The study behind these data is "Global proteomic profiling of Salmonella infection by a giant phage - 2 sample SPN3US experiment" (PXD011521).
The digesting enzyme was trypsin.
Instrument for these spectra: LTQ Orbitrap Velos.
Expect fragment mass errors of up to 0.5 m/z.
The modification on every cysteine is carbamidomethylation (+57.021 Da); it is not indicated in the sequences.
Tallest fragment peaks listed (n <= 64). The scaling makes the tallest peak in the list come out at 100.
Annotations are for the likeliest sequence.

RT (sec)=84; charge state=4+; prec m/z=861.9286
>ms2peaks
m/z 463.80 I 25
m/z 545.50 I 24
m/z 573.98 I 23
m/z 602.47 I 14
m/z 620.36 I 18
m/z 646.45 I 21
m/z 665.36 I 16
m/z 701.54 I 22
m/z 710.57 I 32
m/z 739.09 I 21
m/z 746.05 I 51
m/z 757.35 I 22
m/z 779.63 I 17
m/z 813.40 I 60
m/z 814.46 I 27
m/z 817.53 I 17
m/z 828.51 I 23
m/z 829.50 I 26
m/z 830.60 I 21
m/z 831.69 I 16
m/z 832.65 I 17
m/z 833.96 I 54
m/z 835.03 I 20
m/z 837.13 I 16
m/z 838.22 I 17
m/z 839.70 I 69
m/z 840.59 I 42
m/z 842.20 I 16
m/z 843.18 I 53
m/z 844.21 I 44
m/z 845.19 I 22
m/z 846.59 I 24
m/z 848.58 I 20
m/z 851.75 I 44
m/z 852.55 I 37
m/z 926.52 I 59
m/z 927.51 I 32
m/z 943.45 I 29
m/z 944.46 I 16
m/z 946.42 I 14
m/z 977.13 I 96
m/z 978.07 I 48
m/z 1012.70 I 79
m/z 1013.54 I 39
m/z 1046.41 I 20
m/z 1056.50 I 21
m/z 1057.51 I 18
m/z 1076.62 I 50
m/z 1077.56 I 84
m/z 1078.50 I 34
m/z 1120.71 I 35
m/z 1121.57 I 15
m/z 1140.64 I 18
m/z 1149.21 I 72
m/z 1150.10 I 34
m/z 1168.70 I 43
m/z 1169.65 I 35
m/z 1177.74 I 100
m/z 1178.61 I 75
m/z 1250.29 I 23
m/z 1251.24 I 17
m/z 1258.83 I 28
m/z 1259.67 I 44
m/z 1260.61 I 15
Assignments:
  813.40 b8
  926.52 b9
  463.80 b9(2+)
  545.50 b10(2+)
  573.98 b11(2+)
  602.47 b12(2+)
  710.57 b14(2+)
  746.05 b15(2+)
  814.46 b8 iso1
  927.51 b9 iso1
ID: AANKFPAIIYGGSEAPVAIELDHDQVM(+15.99)NMQAK
Chance of being right: 0.50
Alternatives: AANKFPAIIYGGSEAPVAIELDHDQVMNM(+15.99)QAK, 0.40
Localization is not certain.
Observed mass: 3443.685 Da